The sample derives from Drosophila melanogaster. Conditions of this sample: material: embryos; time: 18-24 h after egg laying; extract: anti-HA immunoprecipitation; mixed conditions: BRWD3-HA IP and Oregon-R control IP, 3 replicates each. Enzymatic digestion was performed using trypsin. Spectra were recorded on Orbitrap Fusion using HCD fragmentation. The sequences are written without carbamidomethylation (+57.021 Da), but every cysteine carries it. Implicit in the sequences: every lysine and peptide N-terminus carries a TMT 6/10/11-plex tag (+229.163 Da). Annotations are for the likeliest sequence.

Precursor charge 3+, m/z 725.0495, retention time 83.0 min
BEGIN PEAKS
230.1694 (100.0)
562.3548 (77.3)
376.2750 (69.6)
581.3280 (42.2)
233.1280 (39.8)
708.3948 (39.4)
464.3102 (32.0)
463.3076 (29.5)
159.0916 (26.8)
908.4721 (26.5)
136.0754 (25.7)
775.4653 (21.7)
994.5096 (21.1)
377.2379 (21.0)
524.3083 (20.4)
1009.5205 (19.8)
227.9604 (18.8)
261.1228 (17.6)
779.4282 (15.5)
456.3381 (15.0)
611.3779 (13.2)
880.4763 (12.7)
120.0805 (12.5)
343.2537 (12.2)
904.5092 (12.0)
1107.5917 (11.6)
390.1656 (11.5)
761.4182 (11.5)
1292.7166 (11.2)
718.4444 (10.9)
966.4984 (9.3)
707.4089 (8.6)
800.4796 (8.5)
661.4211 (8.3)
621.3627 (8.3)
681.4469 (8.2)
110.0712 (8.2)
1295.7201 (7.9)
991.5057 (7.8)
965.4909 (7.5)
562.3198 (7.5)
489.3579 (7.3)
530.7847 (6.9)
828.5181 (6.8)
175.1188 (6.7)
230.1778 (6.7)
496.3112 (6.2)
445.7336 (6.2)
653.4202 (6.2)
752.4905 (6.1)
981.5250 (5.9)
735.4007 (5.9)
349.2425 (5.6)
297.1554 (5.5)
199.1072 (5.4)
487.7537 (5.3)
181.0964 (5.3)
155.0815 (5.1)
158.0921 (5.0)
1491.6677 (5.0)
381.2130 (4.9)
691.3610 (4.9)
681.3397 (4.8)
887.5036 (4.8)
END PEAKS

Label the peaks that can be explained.
ion	m/z
imm(F)	120.0805
imm(Y)	136.0754
int GP	155.0815
imm(W)	159.0916
int PT-H2O	181.0964
int PT	199.1072
whole tag	230.1694
int PY-CO	233.1280
int PY	261.1228
a1	349.2425
y1	376.2750
b1	377.2379
int PYE	390.1656
a2	496.3112
b2	524.3083
y2	562.3548
b3	581.3280
y3	661.4211
y4	718.4444
b5-H2O	761.4182
y5	775.4653
b5	779.4282
a6	880.4763
y6	904.5092
b6	908.4721
a7	981.5250
b7-H2O	991.5057
b7	1009.5205

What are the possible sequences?
FFGPTETPYEGGVWK
Probability: 0.99
Runners-up: none in contention

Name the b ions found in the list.
b1, b2, b3, b5, b6 and b7.

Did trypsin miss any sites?
Zero missed sites.